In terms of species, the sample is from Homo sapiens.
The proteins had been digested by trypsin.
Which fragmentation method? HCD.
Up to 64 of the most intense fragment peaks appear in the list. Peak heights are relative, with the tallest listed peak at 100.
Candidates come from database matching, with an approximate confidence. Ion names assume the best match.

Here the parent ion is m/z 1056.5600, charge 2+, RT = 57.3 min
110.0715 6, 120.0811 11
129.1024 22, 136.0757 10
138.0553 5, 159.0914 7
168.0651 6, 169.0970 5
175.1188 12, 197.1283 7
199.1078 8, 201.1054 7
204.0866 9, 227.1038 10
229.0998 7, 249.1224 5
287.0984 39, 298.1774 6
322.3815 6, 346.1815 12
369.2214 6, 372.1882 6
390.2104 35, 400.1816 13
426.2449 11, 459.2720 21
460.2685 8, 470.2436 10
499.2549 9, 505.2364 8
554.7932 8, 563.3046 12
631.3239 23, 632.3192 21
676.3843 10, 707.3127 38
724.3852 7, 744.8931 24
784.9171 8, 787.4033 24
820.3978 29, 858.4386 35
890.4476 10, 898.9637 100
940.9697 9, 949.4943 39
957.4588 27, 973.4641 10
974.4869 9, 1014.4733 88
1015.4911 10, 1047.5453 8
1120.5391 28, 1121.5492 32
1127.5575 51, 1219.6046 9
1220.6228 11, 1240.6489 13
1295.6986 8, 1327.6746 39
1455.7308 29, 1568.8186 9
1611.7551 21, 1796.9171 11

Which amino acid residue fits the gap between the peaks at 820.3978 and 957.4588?
The gap is 137.0610, which matches histidine (H), residue mass 137.0589.

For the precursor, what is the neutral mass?
2111.105 Da, found by subtracting 1.00728 from the m/z and multiplying the difference by 2.

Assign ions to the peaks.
[(175.1188, "y1 +R"), (390.2104, "y3 +SQ"), (505.2364, "y4 +D"), (707.3127, "y6 +AM"), (820.3978, "y7 +L"), (957.4588, "y8 +H"), (1014.4733, "y9 +G"), (1127.5575, "y10 +L"), (1240.6489, "y11 +L"), (1327.6746, "y12 +S"), (1455.7308, "y13 +Q"), (1568.8186, "y14 +L"), (784.9171, "y14²⁺"), (1796.9171, "y16 +PM"), (898.9637, "y16²⁺"), (949.4943, "y17²⁺ +T"), (890.4476, "y16-NH3²⁺"), (940.9697, "y17-NH3²⁺"), (197.1283, "b2-H2O"), (298.1774, "b3-H2O"), (1047.5453, "precursor-H2O²⁺"), (199.1078, "TP internal"), (201.1054, "PM-CO internal"), (229.0998, "PM internal"), (470.2436, "PMLQ internal"), (110.0715, "H immonium")]

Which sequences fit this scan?
LTTPMLQSLLGHLAMDSQR [0.90]
Likely co-fragmented peptide: DGNLVEDFVFDAGVGDIGNR, charge 2, m/z 1055.01; its peaks: b3 287.0984, y3 346.1815, b4 400.1816, b5 499.2549, y8 787.4033, y9 858.4386, y10 973.4641, y11 1120.5391, y12 1219.6046